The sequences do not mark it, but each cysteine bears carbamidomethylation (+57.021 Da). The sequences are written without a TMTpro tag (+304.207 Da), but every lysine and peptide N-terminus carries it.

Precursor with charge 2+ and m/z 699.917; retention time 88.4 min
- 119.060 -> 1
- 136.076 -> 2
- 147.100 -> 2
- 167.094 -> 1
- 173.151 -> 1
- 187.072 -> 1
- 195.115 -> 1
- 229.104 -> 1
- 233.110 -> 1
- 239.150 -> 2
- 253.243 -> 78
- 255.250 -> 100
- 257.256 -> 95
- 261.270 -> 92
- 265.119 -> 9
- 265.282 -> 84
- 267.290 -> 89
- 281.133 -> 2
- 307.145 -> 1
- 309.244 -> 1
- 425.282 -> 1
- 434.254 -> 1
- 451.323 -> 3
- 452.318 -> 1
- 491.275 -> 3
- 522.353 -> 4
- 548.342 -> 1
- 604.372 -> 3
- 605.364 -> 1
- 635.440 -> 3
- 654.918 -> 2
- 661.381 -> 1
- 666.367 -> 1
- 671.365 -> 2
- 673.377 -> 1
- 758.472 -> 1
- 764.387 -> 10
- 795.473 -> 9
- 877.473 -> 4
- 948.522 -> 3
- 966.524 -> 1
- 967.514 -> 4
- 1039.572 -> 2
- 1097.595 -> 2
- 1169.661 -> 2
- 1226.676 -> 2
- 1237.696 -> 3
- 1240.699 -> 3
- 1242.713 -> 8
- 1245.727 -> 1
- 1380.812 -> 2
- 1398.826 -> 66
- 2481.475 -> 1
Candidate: GELCIAK
Probability correct: 90%
Calculated monoisotopic mass: 1397.8198 Da
Matched intensity: 15%
Backbone bonds with an ion: 5 of 6
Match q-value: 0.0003
Order not shown by the fragments: G1-E2
Annotated peaks: 451.323: y1, 522.353: y2, 635.440: y3, 795.473: y4, 491.275: b2, 604.372: b3, 764.387: b4, 877.473: b5, 948.522: b6, 1398.826: precursor

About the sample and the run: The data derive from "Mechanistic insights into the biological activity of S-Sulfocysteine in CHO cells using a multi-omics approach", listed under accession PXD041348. Taxon: Cricetulus griseus. Sample conditions: run type: fraction series; strain: CHO-K1 GS; material: cells; extract: tryptic peptides, high pH reversed-phase fraction; fraction: fraction 3. Cleaved with trypsin. Acquisition was done on timsTOF Pro.